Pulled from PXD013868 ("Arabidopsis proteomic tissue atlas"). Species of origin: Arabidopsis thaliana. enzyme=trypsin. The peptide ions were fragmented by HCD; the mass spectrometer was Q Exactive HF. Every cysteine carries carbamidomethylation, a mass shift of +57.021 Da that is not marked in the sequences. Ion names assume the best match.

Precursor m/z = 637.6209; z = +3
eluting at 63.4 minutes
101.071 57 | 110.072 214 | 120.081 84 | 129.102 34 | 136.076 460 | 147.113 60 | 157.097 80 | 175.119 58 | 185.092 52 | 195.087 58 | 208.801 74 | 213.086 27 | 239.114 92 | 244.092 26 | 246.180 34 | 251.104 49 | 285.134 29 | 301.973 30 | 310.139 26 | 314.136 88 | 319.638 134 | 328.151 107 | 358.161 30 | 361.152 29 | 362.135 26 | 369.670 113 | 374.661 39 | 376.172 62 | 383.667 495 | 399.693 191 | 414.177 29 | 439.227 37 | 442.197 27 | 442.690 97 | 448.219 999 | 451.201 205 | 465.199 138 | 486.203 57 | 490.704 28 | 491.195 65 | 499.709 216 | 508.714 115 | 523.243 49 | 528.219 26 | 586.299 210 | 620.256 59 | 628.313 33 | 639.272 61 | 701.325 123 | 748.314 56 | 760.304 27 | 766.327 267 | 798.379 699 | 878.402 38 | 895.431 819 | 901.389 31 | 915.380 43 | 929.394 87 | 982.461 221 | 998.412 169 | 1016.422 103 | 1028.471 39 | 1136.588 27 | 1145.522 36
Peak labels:
- imm. Q, 101.071
- imm. H, 110.072
- imm. F, 120.081
- imm. Y, 136.076
- int. SP-CO, 157.097
- y1, 175.119
- int. SP, 185.092
- int. PD, 213.086
- b2, 239.114
- int. DQ, 244.092
- int. YS, 251.104
- int. HF, 285.134
- int. PPD, 310.139
- b5(2+), 319.638
- b3-H2O, 358.161
- b6-H2O(2+), 374.661
- b3, 376.172
- b6(2+), 383.667
- y6(2+), 399.693
- y3, 439.227
- y7(2+), 448.219
- b7(2+), 465.199
- b8-H2O(2+), 499.709
- b8(2+), 508.714
- b4, 523.243
- int. HFDQ, 528.219
- y4, 586.299
- b5-H2O, 620.256
- y5, 701.325
- b6-H2O, 748.314
- b6, 766.327
- y6, 798.379
- y7-NH3, 878.402
- y7, 895.431
- a7, 901.389
- b7, 929.394
- y8, 982.461
- b8-H2O, 998.412
- b8, 1016.422
- y9, 1145.522
Candidates:
1) HTHFDQYSPPDFYTR	99%
Formula: C88H115N23O26 | Calculated monoisotopic mass: 1909.8384 Da | Bond coverage: 12 of 14 | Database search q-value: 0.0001 | Neutral mass: 1909.841 Da | Stretches of unproven order: H1-T2, Y13-T14